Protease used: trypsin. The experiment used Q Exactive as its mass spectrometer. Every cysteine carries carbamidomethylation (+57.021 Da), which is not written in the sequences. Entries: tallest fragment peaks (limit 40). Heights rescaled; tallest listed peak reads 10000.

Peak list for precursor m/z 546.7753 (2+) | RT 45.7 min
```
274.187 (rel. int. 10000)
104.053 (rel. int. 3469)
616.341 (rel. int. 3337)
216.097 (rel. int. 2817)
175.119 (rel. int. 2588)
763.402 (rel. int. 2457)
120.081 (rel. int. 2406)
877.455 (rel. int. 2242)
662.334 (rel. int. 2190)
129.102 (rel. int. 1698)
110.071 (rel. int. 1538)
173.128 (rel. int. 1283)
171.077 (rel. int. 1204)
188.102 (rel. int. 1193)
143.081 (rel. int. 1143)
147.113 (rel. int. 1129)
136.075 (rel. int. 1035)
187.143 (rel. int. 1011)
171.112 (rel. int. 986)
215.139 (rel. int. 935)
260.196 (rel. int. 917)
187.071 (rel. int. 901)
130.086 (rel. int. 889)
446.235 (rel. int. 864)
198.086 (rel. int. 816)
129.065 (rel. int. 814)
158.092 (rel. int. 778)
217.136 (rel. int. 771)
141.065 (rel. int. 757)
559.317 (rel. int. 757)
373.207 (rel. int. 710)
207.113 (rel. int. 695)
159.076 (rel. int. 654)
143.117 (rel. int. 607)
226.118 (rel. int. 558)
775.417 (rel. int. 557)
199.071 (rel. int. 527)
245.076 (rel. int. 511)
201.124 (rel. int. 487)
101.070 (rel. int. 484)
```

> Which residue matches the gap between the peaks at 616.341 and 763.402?
Difference 147.061, in line with phenylalanine (F) (residue mass 147.068).

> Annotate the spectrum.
[(175.119, "y1"), (274.187, "y2"), (446.235, "y4"), (559.317, "y5"), (616.341, "y6"), (763.402, "y7"), (877.455, "y8"), (216.097, "b2"), (158.092, "y1-NH3"), (373.207, "y7-H2O++"), (198.086, "b2-H2O"), (199.071, "b2-NH3"), (188.102, "a2"), (143.117, "int(GL-CO)"), (171.112, "int(GL)"), (120.081, "immonium F")]

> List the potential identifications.
- NTNFGLGDVR	firm

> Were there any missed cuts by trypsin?
No.

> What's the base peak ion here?
The peak at m/z 274.187 comes from y2, that is, the last 2 residues (VR), charge 1+.

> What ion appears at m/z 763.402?
The ion observed at m/z 763.402 is y7. It represents the last 7 residues (FGLGDVR), charge 1+.

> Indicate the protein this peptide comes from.
CRISPR-associated protein Cas6 C-terminal domain-containing protein (HMPREF9195_00767, A0AA87TH16, Treponema medium), residues 298 to 307.